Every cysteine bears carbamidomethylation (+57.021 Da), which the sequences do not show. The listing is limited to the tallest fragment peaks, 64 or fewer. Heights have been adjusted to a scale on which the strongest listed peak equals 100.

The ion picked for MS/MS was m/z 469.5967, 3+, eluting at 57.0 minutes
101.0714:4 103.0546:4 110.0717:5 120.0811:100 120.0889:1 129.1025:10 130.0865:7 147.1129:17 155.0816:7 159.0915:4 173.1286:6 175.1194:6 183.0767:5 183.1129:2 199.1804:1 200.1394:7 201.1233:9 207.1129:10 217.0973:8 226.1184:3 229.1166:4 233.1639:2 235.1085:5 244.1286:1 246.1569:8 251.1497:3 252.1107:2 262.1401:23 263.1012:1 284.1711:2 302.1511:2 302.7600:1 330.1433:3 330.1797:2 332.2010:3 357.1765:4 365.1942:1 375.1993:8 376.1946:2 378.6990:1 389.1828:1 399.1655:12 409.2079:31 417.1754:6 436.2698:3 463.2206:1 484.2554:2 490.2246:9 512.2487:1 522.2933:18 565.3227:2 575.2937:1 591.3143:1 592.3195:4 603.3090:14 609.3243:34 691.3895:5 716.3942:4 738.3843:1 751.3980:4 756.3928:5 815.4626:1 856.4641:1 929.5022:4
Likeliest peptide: NLLHNVLLDEAR [99%]
Modified residues: none; Error: +0.4 ppm; Matched intensity: 16%; Protein match: Large ribosomal subunit protein bL17m (mRpL17, Q9W0S6)
Matched peaks: 110.0717 = immonium H | 175.1194 = y1+ | 200.1394 = a2+ | 246.1569 = y2+ | 375.1993 = y3+ | 490.2246 = y4+ | 575.2937 = b5-NH3+ | 592.3195 = b5+ | 603.3090 = y5+ | 691.3895 = b6+ | 716.3942 = y6+ | 815.4626 = y7+ | 929.5022 = y8+

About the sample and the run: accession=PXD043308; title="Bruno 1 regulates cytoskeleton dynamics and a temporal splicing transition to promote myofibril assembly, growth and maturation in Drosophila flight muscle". The sample was sourced from Drosophila melanogaster. Sample details: material: flight muscle. Enzyme: trypsin. MS instrument: Q Exactive HF | fragmentation: HCD.